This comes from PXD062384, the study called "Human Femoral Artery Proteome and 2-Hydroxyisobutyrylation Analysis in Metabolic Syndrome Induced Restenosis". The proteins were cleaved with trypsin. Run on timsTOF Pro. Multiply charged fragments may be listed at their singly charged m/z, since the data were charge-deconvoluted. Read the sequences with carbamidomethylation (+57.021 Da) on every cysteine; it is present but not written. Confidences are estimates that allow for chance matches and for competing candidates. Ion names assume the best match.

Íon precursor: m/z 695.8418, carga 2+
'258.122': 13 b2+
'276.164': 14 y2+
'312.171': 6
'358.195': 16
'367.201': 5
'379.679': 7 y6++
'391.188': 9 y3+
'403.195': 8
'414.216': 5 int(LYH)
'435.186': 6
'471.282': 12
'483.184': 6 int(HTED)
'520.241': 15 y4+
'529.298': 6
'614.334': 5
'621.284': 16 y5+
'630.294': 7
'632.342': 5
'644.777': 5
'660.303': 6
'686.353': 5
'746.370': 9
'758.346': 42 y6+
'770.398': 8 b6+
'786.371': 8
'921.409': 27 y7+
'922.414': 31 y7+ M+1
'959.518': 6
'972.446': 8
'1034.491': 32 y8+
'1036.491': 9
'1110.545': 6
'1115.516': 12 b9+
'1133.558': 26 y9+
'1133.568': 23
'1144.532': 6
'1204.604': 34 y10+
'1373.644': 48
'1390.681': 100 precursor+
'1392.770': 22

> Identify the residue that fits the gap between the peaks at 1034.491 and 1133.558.
The difference is 99.067, which corresponds to valine (V), residue mass 99.068.

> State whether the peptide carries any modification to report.
None.

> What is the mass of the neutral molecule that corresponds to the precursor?
Neutral mass = 2 × (m/z − 1.00728) = 1389.669 Da.

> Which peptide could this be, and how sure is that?
WAVLYHTEDTR, almost certain, 99%

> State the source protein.
Calcium-activated potassium channel subunit beta-1 (KCNMB1, Q16558), residues 87 to 97.

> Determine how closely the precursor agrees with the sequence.
The computed m/z is 695.8411; the error is therefore +1.0 ppm.

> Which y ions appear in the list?
y2, y3, y4, y5, y6, y7, y8, y9 and y10.

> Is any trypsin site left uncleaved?
No missed cleavages.